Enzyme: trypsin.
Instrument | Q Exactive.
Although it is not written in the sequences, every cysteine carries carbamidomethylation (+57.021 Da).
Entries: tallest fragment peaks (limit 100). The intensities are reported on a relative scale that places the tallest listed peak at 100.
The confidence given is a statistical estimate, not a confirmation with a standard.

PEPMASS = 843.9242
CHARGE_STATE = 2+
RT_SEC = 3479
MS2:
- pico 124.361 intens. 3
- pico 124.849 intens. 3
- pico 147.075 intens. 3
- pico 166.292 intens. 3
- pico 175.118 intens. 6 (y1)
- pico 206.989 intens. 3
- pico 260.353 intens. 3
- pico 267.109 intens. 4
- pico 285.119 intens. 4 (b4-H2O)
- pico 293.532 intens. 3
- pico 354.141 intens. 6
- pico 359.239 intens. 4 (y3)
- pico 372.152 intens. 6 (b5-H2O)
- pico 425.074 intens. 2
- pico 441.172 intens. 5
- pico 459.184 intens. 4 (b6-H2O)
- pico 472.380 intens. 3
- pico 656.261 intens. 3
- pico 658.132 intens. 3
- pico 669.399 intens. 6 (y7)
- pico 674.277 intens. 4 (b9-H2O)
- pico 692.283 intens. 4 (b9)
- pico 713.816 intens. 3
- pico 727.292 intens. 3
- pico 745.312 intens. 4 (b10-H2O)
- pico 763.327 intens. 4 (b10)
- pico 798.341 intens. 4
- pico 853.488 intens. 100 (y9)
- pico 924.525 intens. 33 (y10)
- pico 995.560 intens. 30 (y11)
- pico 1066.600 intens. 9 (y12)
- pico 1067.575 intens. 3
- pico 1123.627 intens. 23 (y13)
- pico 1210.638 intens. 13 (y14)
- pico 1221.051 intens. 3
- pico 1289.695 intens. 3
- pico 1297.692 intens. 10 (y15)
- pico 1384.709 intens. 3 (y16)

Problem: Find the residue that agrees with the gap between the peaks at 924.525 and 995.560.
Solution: The step is 71.035; alanine (A) has residue mass 71.037 and matches it.

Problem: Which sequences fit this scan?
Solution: {"AGSSSSSGAAAPSPAAAALR": "near certain"}

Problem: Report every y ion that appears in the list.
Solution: y1, y3, y7, y9, y10, y11, y12, y13, y14, y15 and y16.

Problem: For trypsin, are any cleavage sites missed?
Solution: No missed cleavages.

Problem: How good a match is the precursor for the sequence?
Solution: The calculated m/z comes out at 843.9239, for an error of +0.3 ppm.

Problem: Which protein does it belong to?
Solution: Uncharacterized protein (CHLRE_03g211409v5, A0A2K3DZV7), residues 242 to 261.